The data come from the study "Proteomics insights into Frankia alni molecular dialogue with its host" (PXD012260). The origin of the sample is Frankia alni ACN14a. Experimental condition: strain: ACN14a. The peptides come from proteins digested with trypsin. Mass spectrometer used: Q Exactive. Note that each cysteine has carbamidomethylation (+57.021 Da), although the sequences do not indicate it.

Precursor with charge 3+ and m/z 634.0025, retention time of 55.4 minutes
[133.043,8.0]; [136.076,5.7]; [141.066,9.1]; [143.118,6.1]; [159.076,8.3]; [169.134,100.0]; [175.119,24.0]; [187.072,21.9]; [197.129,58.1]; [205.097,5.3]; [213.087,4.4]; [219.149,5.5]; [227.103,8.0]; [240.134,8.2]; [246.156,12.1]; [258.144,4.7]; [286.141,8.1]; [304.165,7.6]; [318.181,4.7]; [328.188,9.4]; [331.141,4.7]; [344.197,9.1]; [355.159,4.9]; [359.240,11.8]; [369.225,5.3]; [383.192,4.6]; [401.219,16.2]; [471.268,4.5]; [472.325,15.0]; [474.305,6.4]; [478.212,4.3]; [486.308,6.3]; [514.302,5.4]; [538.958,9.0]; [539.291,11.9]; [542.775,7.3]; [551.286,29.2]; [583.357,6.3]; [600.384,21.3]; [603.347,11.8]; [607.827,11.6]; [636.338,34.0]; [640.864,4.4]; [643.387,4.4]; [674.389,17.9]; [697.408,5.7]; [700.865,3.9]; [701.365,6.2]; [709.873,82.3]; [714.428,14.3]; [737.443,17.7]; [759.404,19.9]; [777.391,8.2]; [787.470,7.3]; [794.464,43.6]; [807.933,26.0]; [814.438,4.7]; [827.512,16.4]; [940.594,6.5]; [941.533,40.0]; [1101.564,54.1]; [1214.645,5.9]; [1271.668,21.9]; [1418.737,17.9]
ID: ADVPVFGICFGHQLLAR
Confidence in the match: 0.99
PTMs: only the fixed ones
Calculated mass: 1898.9825 Da
Mass error: +1.7 ppm
Bonds covered: 15 of 16
Source protein: Carbamoyl phosphate synthase small chain (carA, Q0RF80)
Protein positions: 297-313
Stretches of unproven order: A1-D2
Matched peaks:
- 169.13: int VP-CO
- 709.87: y12++
- 197.13: int VP
- 1101.56: y9+
- 794.46: y7+
- 941.53: y8+
- 636.34: y11++
- 551.29: y9++
- 807.93: y14++
- 175.12: y1+
- 187.07: b2+
- 1271.67: y11+
- 600.38: y5+
- 759.40: y13++
- 1418.74: y12+
- 737.44: y6+
- 401.22: int PVFG
- 472.33: y4+
- 246.16: y2+
- 539.29: y14+++ 13C
- 359.24: y3+
- 607.83: y10++
- 344.20: int PVF
- 538.96: y14+++
- 159.08: a2+
- 286.14: b3+
- 133.04: immonium C(cam)
- 304.17: int VFG
- 542.78: y9-NH3++
- 583.36: y5-NH3+
- 701.37: y12-NH3++
- 1214.65: y10+
- 514.30: int PVFGI
- 369.23: y6++
- 205.10: int FG
- 258.14: a3+
- 331.14: int GIC
- 318.18: int FGI
- 383.19: b4+
- 471.27: y8++
- 478.21: int FGIC